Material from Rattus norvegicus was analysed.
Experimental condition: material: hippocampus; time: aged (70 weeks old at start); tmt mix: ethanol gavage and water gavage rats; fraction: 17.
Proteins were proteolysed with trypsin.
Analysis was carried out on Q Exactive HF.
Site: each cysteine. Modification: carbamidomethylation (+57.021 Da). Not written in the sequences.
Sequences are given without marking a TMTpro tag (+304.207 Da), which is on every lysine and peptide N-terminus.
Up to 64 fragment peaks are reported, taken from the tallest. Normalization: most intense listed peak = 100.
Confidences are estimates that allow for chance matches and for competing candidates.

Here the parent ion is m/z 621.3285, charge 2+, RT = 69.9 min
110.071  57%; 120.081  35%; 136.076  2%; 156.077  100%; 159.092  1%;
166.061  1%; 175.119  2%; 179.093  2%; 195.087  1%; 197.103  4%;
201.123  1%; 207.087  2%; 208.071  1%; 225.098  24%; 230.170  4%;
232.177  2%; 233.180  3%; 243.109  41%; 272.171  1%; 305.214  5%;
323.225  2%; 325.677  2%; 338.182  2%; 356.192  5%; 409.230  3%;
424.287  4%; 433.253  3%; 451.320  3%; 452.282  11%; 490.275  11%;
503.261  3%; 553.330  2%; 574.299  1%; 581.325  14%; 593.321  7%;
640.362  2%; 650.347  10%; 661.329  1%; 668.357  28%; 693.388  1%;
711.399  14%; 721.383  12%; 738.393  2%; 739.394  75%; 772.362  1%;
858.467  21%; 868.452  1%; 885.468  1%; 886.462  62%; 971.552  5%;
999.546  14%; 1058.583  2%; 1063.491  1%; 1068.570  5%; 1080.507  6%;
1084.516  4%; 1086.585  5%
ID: FESAFLSH (99%)
Formula: C52[13C]7H85N11[15N]2O16
Calculated mass: 1240.6413 Da
Error: +0.9 ppm
Share of listed intensity explained: 89%
Cleavages seen: 7 of 7
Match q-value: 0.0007
Termini: one end was not made by the enzyme
Order taken from the database: none
Annotation: 110.071 (imm H), 120.081 (imm F), 156.077 (y1), 201.123 (internal-LS), 225.098 (y2-H2O), 243.109 (y2), 305.214 (tag ion), 338.182 (y3-H2O), 356.192 (y3), 424.287 (a1), 452.282 (b1), 503.261 (y4), 553.330 (a2), 574.299 (y5), 581.325 (b2), 640.362 (a3), 650.347 (b3-H2O), 661.329 (y6), 668.357 (b3), 711.399 (a4), 721.383 (b4-H2O), 739.394 (b4), 772.362 (y7-H2O), 858.467 (a5), 868.452 (b5-H2O), 886.462 (b5), 971.552 (a6), 999.546 (b6), 1058.583 (a7), 1068.570 (b7-H2O), 1086.585 (b7)